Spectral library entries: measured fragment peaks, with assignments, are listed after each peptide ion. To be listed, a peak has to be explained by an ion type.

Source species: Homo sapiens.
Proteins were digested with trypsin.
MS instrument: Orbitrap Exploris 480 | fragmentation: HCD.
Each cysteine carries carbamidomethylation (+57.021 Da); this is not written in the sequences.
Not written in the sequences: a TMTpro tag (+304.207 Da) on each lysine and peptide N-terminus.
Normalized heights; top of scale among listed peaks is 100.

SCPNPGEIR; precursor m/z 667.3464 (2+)
158.092[16] y1-NH3
175.119[100] y1
271.176[20] y2-NH3
284.124[29] PGE internal
288.203[74] y2
305.214[26] intact tag
392.246[19] b1
397.208[14] PGEI internal
552.277[26] b2
554.293[36] y5-NH3
571.319[28] y5
763.372[31] b4
782.415[26] y7
Conf.: 0.99